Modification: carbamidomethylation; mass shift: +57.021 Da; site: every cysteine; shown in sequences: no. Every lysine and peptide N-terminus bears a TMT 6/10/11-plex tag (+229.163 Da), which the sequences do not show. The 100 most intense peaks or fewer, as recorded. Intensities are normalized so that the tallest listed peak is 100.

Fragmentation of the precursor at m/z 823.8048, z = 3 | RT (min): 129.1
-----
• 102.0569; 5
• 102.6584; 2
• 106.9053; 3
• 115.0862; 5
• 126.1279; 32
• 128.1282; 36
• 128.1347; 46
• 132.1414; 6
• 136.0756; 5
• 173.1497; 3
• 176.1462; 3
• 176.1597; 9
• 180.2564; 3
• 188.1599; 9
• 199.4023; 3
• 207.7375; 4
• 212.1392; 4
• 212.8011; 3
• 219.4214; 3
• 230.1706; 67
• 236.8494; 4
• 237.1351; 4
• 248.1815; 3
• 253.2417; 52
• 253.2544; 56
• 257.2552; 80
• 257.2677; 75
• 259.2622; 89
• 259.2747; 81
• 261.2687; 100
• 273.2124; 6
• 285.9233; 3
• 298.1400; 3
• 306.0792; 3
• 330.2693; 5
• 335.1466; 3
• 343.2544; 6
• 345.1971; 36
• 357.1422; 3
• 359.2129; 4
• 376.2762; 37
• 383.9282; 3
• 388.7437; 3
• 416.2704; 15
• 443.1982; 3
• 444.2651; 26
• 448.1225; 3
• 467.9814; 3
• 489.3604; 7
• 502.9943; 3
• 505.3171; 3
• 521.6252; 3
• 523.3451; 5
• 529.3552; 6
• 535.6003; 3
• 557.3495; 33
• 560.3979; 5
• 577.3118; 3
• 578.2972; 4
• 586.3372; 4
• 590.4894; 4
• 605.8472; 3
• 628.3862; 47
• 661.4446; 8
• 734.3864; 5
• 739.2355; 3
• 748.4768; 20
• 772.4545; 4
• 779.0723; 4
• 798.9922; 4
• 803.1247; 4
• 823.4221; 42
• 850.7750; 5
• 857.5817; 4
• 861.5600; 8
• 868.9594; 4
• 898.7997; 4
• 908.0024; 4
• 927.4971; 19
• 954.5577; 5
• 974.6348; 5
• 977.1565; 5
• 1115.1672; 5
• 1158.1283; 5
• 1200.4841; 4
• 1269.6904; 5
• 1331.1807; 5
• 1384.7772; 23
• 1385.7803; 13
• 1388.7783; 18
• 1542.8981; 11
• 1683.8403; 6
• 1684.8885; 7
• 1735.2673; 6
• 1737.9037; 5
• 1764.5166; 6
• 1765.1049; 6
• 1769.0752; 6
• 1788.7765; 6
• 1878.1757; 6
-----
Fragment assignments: whole tag = 230.1706, b4 = 628.3862, tag reporter = 128.1347, y1 = 376.2762, tag reporter = 128.1282, b1 = 345.1971, b3 = 557.3495, tag reporter = 126.1279, b2 = 444.2651, y5 = 748.4768, b7 = 927.4971, a2 = 416.2704, y12 = 1542.8981, y6 = 861.5600, y4 = 661.4446, y2 = 489.3604, a3 = 529.3552, y3 = 560.3979, internal-PSDG = 357.1422
Proposed peptide: DVLAPSDGPREELISTAIK (99%)
PTMs: only the fixed ones
Formula: C103[13C]8H187N25[15N]2O35
Mass error: +1.4 ppm
Share of listed intensity explained: 33%
Cleavages seen: 11 of 18
Species: Mytilus galloprovincialis

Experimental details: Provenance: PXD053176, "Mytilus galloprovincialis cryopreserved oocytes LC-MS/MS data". The material is from Mytilus galloprovincialis. Sample conditions: material: oocytes; multiplexed conditions: seawater control, DMSO 1.5 M, ethylene glycol 1.5 M, each cryoprotectant with flash freezing or monitored slow freezing; fraction: 4. Proteolysis: trypsin. The instrument was LTQ Orbitrap Elite.